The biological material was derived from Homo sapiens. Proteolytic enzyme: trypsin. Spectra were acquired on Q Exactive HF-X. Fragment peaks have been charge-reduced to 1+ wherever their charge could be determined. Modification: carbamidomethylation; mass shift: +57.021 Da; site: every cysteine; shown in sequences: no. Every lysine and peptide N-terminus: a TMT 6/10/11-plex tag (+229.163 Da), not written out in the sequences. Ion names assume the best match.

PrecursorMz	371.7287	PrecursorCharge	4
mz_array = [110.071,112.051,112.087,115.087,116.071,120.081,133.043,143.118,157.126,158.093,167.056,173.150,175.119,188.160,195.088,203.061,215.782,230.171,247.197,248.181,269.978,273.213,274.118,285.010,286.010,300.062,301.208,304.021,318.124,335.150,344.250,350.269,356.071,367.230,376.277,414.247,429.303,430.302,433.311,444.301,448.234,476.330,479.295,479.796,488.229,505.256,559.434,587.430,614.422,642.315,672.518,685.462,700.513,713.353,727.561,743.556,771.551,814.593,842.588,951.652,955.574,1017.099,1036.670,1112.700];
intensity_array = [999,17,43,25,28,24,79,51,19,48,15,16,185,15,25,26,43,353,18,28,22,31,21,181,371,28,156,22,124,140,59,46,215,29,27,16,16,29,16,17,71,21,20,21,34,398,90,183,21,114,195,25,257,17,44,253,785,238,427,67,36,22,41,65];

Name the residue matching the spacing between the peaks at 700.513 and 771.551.
Observed difference: 71.038. Matching residue: alanine (A). Residue mass: 71.037.

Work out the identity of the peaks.
imm(H) 110.071
b3 771.551
b4 842.588
y4 505.256
whole tag 230.171
b2 700.513
a3 743.556
a4 814.593
a2 672.518
y1 175.119
b1 587.430
y2 335.150
y2-NH3 318.124
y5 642.315
a1 559.434
imm(C(cam)) 133.043
y3 448.234
y1-NH3 158.093
imm(R-NH3) 112.087
b6 1036.670
y4-NH3 488.229
prec-H2O 4+ 367.230
internal HG 195.088
y6 713.353

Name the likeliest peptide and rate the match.
KIAAHGLCR, 0.99